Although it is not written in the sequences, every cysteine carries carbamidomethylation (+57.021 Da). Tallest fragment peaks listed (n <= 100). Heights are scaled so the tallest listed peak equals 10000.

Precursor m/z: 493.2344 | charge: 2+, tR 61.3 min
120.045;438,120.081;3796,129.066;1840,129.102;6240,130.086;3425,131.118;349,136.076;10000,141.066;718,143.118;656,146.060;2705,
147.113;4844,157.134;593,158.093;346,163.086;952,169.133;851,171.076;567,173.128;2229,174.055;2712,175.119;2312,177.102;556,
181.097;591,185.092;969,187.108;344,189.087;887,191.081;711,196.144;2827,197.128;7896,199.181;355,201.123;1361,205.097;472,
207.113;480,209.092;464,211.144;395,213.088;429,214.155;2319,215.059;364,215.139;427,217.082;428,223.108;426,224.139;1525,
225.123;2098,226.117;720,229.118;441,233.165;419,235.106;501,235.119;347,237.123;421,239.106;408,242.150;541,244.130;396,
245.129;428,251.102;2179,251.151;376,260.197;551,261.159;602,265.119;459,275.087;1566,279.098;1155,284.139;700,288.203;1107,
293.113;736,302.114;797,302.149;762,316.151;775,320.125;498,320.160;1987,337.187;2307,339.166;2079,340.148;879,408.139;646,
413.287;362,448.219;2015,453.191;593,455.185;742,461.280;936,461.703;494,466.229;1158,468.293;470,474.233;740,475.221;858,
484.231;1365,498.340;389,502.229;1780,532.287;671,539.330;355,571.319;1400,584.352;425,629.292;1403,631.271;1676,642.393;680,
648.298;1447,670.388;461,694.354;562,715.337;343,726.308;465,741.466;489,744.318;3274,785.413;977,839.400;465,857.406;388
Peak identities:
y1 +K 147.113
y2 +W(kyn) 337.187
y3 +E 466.229
y4 +Y 629.292
y5 +D 744.318
y6 +L 857.406
b2 +QL 242.150
y1-H2O 129.102
y1-NH3 130.086
y2-NH3 320.160
y3-H2O 448.219
y5-H2O 726.308
y6-H2O 839.400
b2-H2O 224.139
b2-NH3 225.123
b3-H2O 339.166
b3-NH3 340.148
b4-H2O 502.229
b5-H2O 631.271
a2 214.155
parent-H2O(2+) 484.231
int. DYE 408.139
immonium Y 136.076
Candidate: QLDYEW(kyn)K
How sure: fairly confident
Modifications: oxidation to kynurenine on W6 | Elemental formula: C45H64N10O15 | Calculated monoisotopic mass: 984.4553 Da | Protein: 5'-AMP-activated protein kinase catalytic subunit alpha-1 (PRKAA1, Q13131) | Species: Homo sapiens | Order taken from the database: none

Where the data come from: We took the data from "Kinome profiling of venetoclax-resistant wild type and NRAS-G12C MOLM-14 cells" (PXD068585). The origin of the sample is Homo sapiens. The study asks how acute myeloid leukemia cells become resistant to venetoclax and gilteritinib, with RAS pathway stimulation as the suspected cause. Kinome profiling by multiplexed kinase inhibitor bead enrichment compared MOLM-14 cells with wild type or G12C-mutant NRAS, either treatment-naive or venetoclax resistant. Sample details: strain: MOLM-14; material: cells; genotype: NRAS G12C; extract: multiplexed kinase inhibitor bead enrichment. The digestion used trypsin. How were the spectra acquired? On Q Exactive HF, using HCD.